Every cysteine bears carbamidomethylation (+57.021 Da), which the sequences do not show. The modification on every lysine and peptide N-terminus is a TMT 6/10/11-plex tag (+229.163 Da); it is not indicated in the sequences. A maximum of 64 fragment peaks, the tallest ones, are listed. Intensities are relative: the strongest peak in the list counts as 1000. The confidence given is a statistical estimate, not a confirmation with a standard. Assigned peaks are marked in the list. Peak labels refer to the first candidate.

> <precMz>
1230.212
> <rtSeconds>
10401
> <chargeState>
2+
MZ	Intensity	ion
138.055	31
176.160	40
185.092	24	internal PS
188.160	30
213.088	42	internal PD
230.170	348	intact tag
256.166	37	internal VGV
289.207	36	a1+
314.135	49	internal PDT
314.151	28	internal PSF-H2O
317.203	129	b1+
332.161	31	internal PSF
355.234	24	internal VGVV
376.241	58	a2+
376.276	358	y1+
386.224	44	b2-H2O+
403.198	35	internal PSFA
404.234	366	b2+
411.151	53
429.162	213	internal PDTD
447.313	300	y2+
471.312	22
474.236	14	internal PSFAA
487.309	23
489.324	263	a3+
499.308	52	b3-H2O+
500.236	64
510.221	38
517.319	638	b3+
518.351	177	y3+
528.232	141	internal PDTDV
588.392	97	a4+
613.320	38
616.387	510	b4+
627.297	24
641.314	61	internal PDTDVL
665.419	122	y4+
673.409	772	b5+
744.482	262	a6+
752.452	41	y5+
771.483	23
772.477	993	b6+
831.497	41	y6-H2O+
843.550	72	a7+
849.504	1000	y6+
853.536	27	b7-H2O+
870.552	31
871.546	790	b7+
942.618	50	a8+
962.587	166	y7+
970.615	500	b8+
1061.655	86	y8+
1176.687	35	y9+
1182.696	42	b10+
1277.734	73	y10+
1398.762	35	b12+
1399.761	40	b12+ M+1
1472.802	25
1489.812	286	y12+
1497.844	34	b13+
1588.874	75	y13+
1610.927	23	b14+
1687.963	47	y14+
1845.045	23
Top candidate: SSLVGVVVPDTDVLPSFAAK
Confidence in the match: secure, 99%
Not ruled out: -
Mods: only the fixed ones | Chemical formula: C107[13C]8H189N23[15N]2O33 | Theoretical neutral mass: 2458.4089 Da | Bond coverage: 18 of 19 | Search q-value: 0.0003 | From protein: Long-chain-fatty-acid--CoA ligase 5 (ACSL5, Q9ULC5) | Location: 580-599 | Taxon: Homo sapiens | Precursor neutral mass: 2458.409 Da

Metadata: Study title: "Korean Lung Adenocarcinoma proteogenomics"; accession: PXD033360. The sample originates from Homo sapiens. Sample conditions: material: lung tissue; clinical group: never-smoker lung adenocarcinoma without EGFR or ALK alteration; extract: tryptic peptides, high-pH reversed-phase fraction, global proteome; fraction: 12. The proteins were cleaved with trypsin. These are HCD spectra acquired on Q Exactive.